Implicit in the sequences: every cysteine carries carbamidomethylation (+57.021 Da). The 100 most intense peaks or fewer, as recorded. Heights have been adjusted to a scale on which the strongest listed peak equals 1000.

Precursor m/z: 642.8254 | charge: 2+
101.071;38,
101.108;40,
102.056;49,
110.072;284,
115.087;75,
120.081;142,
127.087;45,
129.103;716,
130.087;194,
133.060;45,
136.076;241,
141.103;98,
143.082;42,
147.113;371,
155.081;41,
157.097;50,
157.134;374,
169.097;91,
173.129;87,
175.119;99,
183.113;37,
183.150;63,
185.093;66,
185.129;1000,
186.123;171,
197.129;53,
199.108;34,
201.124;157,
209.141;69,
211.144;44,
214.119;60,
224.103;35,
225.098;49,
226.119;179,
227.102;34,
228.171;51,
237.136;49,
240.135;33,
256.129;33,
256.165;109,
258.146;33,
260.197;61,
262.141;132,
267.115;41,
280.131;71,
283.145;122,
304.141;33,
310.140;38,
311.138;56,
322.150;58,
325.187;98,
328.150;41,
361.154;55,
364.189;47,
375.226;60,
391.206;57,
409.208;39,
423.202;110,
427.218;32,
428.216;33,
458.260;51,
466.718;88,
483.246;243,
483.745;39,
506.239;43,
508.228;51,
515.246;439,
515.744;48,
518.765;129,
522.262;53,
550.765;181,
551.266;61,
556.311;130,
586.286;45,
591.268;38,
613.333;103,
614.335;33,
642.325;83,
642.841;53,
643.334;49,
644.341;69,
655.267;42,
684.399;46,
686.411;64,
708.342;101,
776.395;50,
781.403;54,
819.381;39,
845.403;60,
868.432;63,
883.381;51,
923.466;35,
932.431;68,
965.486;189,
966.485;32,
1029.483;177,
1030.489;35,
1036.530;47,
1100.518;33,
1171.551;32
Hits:
#1 LAAPSHWM(+15.99)LDK, probability 99%
PTMs: oxidation on M8; Formula: C58H89N15O16S; Theoretical neutral mass: 1283.6332 Da; Backbone bonds with an ion: 10 of 10; Protein match: Small ribosomal subunit protein eS4 (rps-4, Q9N3X2); Position in protein: 11-21; Organism: Caenorhabditis elegans; Observed mass: 1283.636 Da; Stretches of unproven order: none
Peaks accounted for: 101.108 imm. K, 110.072 imm. H, 115.087 internal AA-CO, 129.103 y1-H2O, 130.087 y1-NH3, 141.103 internal AP-CO, 143.082 internal AA, 147.113 y1, 157.097 internal PS-CO, 157.134 a2, 169.097 internal AP, 185.093 internal PS, 185.129 b2, 225.098 internal SH, 228.171 a3, 240.135 internal AAP, 256.129 internal APS, 256.165 b3, 262.141 y2, 304.141 internal PSH-H2O, 322.150 internal PSH, 375.226 y3, 391.206 y6-CH4SO^2+, 423.202 y6^2+, 458.260 y4-CH4SO, 466.718 y7^2+, 483.246 y8-CH4SO^2+, 483.745 y8-CH4SO^2+ isotope, 506.239 y8-H2O^2+, 508.228 internal PSHW, 515.246 y8^2+, 515.744 y8^2+ isotope, 518.765 y9-CH4SO^2+, 522.262 y4, 550.765 y9^2+, 551.266 y9^2+ isotope, 586.286 y10^2+, 644.341 y5-CH4SO, 655.267 internal PSHWM(+15.99), 708.342 y5, 781.403 y6-CH4SO, 845.403 y6, 868.432 y7-CH4SO, 932.431 y7, 965.486 y8-CH4SO, 966.485 y8-CH4SO isotope, 1029.483 y8, 1030.489 y8 isotope, 1036.530 y9-CH4SO, 1100.518 y9, 1171.551 y10

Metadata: The study's record names Caenorhabditis elegans and Homo sapiens. The proteins were cleaved with trypsin. Measured on Q Exactive HF (HCD).